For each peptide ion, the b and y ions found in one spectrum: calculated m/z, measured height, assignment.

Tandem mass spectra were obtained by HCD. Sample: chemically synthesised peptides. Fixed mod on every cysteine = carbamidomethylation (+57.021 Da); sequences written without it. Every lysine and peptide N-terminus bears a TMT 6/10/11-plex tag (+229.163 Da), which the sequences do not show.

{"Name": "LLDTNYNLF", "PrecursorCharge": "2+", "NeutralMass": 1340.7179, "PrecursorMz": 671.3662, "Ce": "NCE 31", "mass": [166.086, 279.170, 343.254, 456.338, 571.365, 672.413, 786.456, 949.519, 1063.562, 1176.646], "relInt": [5, 7, 5, 10, 28, 18, 100, 36, 61, 1], "ann": ["y1", "y2", "b1", "b2", "b3", "b4", "b5", "b6", "b7", "b8"]}

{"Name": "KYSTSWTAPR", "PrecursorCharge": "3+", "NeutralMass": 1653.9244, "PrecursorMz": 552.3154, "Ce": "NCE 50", "mass": [175.119, 272.172, 294.218, 343.209, 375.749, 419.265, 444.257, 469.789, 513.305, 587.428, 606.345, 630.336, 692.387, 717.368, 750.491, 818.416, 837.523, 905.448, 938.571, 1068.511], "relInt": [100, 54, 18, 21, 14, 28, 20, 32, 34, 18, 3, 13, 8, 13, 4, 8, 4, 8, 6, 10], "ann": ["y1", "y2", "b1^2+", "y3", "b2^2+", "b3^2+", "y4", "b4^2+", "b5^2+", "b1", "b6^2+", "y5", "b8^2+", "y6", "b2", "y7", "b3", "y8", "b4", "y9"]}

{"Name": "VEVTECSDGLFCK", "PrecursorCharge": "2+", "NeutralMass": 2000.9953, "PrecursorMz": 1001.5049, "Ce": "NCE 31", "mass": [329.239, 376.276, 458.281, 536.306, 557.350, 658.397, 683.375, 787.440, 796.459, 853.480, 968.507, 1034.503, 1055.539, 1149.530, 1206.551, 1215.570, 1319.635, 1344.613, 1445.660, 1466.703, 1544.729, 1626.734, 1673.771], "relInt": [39, 21, 53, 21, 41, 20, 30, 31, 4, 100, 11, 4, 15, 73, 4, 27, 16, 17, 39, 14, 18, 5, 20], "ann": ["b1", "y1", "b2", "y2", "b3", "b4", "y3", "b5", "y4", "y5", "y6", "b7", "y7", "b8", "b9", "y8", "b10", "y9", "y10", "b11", "y11", "b12", "y12"]}

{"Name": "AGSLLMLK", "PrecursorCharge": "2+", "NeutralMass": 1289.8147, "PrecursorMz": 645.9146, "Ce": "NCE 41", "mass": [301.207, 358.229, 376.276, 445.261, 489.360, 558.345, 620.400, 671.429, 733.484, 802.469, 846.568, 915.553, 990.622], "relInt": [30, 23, 66, 70, 44, 92, 42, 100, 27, 60, 9, 17, 15], "ann": ["b1", "b2", "y1", "b3", "y2", "b4", "y3", "b5", "y4", "b6", "y5", "b7", "y7"]}

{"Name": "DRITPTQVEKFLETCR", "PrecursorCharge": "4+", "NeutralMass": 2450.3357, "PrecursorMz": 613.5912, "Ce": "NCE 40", "mass": [175.119, 251.153, 307.695, 335.150, 345.197, 358.219, 436.197, 457.269, 501.298, 521.298, 542.991, 565.240, 570.832, 591.829, 592.014, 629.708, 635.354, 656.350, 672.723, 678.324, 703.056, 705.884, 715.430, 759.749, 769.914, 820.437, 825.392, 868.964, 913.530, 919.488, 976.030, 1041.589], "relInt": [100, 51, 3, 13, 64, 15, 51, 15, 8, 44, 33, 28, 21, 36, 36, 18, 23, 31, 23, 26, 8, 44, 8, 18, 13, 13, 33, 21, 5, 5, 8, 8], "ann": ["y1", "b2^2+", "b3^2+", "y2", "b1", "b4^2+", "y3", "b6^2+", "b2", "b7^2+", "b10^3+", "y4", "b8^2+", "y7^2+", "b11^3+", "b12^3+", "b9^2+", "y8^2+", "b13^3+", "y5", "y15^3+", "y9^2+", "b4", "b15^3+", "y10^2+", "y11^2+", "y6", "y12^2+", "b6", "y13^2+", "y14^2+", "b7"]}

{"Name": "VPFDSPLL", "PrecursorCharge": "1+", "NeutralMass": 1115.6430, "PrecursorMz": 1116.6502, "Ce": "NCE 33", "mass": [245.186, 329.239, 342.239, 426.291, 429.271, 573.360, 688.387, 775.419, 788.419, 872.472, 985.556], "relInt": [3, 100, 24, 5, 7, 9, 89, 33, 45, 3, 8], "ann": ["y2", "b1", "y3", "b2", "y4", "b3", "b4", "b5", "y7", "b6", "b7"]}

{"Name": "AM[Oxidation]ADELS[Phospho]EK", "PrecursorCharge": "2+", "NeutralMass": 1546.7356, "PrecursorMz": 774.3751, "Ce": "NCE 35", "mass": [301.207, 376.276, 448.243, 505.318, 519.280, 634.307, 672.317, 763.349, 876.433], "relInt": [75, 100, 20, 65, 9, 47, 7, 28, 11], "ann": ["b1", "y1", "b2", "y2", "b3", "b4", "y3", "b5", "b6"]}

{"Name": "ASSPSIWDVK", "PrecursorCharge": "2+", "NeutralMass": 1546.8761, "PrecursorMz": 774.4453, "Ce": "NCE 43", "mass": [301.207, 376.276, 388.239, 475.271, 475.344, 590.371, 659.356, 772.440, 776.450, 889.534, 958.520, 976.567, 1073.547, 1160.651, 1172.615, 1247.683], "relInt": [62, 74, 66, 58, 100, 22, 48, 18, 22, 4, 4, 3, 23, 2, 1, 2], "ann": ["b1", "y1", "b2", "b3", "y2", "y3", "b5", "b6", "y4", "y5", "b7", "y6", "b8", "y8", "b9", "y9"]}

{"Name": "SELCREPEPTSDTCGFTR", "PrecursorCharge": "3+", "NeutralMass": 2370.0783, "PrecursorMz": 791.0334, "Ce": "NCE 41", "mass": [175.119, 276.167, 317.202, 371.171, 423.235, 438.234, 446.245, 480.257, 502.755, 551.282, 559.329, 571.251, 615.803, 640.287, 664.329, 714.853, 719.360, 741.335, 758.369, 815.883, 826.870, 856.362, 866.406, 875.461, 943.394, 946.422, 963.428, 974.933, 1004.503, 1027.949, 1044.442, 1048.467, 1098.991, 1141.494, 1230.599, 1270.537, 1367.590, 1496.632], "relInt": [60, 11, 19, 2, 5, 36, 68, 21, 18, 9, 64, 4, 57, 12, 3, 8, 26, 100, 7, 57, 3, 13, 9, 2, 23, 9, 7, 11, 5, 3, 21, 6, 8, 73, 6, 7, 37, 6], "ann": ["y1", "y2", "b1", "y6^2+", "y3", "b5^2+", "b2", "y4", "b6^2+", "b7^2+", "b3", "y10^2+", "b8^2+", "y5", "b9^2+", "b10^2+", "b4", "y6", "b11^2+", "b12^2+", "y14^2+", "y7", "b13^2+", "b5", "y8", "b14^2+", "y16^2+", "b15^2+", "b6", "y17^2+", "y9", "b16^2+", "b17^2+", "y10", "b8", "y11", "y12", "y13"]}

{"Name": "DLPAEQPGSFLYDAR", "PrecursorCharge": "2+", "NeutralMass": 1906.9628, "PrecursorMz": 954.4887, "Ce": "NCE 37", "mass": [175.119, 246.156, 345.197, 361.183, 458.281, 524.246, 555.334, 626.371, 637.330, 755.414, 784.399, 871.431, 883.472, 928.452, 1025.505, 1037.547, 1124.578, 1153.564, 1271.647, 1282.606, 1353.643, 1384.731, 1450.696, 1563.780, 1662.821, 1733.858], "relInt": [15, 97, 100, 7, 46, 4, 7, 13, 5, 25, 2, 2, 29, 4, 28, 2, 3, 10, 2, 4, 5, 1, 30, 11, 3, 1], "ann": ["y1", "y2", "b1", "y3", "b2", "y4", "b3", "b4", "y5", "b5", "y6", "y7", "b6", "y8", "y9", "b8", "b9", "y10", "b10", "y11", "y12", "b11", "y13", "y14", "b13", "b14"]}

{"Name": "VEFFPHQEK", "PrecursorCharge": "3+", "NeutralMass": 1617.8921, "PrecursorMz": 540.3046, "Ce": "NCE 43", "mass": [329.239, 376.276, 385.722, 434.248, 458.281, 505.318, 605.350, 633.377, 752.418, 770.436, 849.471, 867.489], "relInt": [19, 33, 9, 4, 82, 36, 100, 41, 55, 12, 2, 7], "ann": ["b1", "y1", "y4^2+", "y5^2+", "b2", "y2", "b3", "y3", "b4", "y4", "b5", "y5"]}